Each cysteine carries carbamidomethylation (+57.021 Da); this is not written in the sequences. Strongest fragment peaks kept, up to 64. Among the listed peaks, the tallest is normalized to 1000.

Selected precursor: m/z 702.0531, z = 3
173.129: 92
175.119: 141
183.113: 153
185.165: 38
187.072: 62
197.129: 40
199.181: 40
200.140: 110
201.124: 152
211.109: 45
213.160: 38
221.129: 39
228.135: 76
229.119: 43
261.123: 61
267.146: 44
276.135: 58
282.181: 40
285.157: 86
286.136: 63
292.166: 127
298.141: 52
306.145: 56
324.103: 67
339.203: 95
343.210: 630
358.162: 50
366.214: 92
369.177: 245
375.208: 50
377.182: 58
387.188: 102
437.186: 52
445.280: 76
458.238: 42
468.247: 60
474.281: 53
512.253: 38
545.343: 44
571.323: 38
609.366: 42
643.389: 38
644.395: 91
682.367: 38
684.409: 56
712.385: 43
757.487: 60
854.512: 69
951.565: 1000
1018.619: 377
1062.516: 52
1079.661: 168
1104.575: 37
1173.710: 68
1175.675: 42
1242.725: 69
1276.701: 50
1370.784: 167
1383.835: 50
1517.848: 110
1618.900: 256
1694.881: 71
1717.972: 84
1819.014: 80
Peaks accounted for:
ion	m/z
internal-VT-CO	173.129
y1	175.119
internal-VT-H2O	183.113
b2	187.072
internal-VT	201.124
internal-ID	229.119
internal-FGA	276.135
internal-YK	292.166
internal-TFG	306.145
y3	343.210
b4-H2O	369.177
internal-TFGA	377.182
b4	387.188
y4	458.238
b5-H2O	468.247
y5	571.323
internal-PGLLID	609.366
y6	684.409
y8	854.512
y9	951.565
y10	1079.661
y11	1242.725
y13	1370.784
y14	1517.848
y15	1618.900
y16	1717.972
y17	1819.014
Putative peptide: ADVTVTFGAYKPGLLIDPAR, high
Modifications: none
Mass error: +0.5 ppm
Bond coverage: 15 of 19
Taxon: Streptomyces rimosus
Measured neutral mass: 2103.137 Da

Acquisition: Origin (species): Streptomyces rimosus subsp. rimosus. Sample details: material: cells. The peptides come from proteins digested with trypsin. Measurements were performed with Q Exactive HF as the instrument. Processing: isotope clusters collapsed and converted to charge 1; other peaks left as measured.